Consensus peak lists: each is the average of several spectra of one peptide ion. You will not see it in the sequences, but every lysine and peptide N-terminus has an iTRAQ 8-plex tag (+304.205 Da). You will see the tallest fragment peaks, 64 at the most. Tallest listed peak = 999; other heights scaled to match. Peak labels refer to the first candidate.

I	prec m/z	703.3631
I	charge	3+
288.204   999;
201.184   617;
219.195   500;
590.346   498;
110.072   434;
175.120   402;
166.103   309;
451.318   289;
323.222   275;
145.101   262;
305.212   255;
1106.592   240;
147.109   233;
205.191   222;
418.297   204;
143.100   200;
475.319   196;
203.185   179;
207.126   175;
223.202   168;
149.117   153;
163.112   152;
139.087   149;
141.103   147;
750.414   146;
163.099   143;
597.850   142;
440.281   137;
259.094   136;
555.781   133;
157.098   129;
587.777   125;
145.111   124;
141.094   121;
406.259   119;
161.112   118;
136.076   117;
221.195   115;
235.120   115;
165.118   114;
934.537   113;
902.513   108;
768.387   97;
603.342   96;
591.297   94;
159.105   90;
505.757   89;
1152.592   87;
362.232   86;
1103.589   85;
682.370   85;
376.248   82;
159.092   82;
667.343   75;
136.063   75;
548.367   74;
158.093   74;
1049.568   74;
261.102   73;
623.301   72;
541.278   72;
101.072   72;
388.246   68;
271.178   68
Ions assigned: 175.120 is y1 +R, 288.204 is y2 +L, 750.414 is y6, 934.537 is y8 +AI, 1049.568 is y9 +D, 1106.592 is y10 +G, 406.259 is b1 +T, 667.343 is b3 +M[Oxidation]N, 768.387 is b4 +T, 587.777 is b8²⁺, 623.301 is b9²⁺ +A, 158.093 is y1-NH3, 271.178 is y2-NH3, 603.342 is b3-CH4SO, 591.297 is internal PHGDAI, 110.072 is immonium H, 305.212 is cleaved tag
Proposed sequence: TM[Oxidation]NTPHGDAITVFDLR
Assignment confidence: 99%
Close rivals: none
Calculated mass: 2107.0675 Da; Cleavages seen: 10 of 15; Protein: S-ribosylhomocysteine lyase (luxS, P45578); Location: 24-39; Organism: Escherichia coli; Order not shown by the fragments: M2-N3, P5-H6, T11-D14

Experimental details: The sample is from Escherichia coli. The spectra were recorded with HCD fragmentation.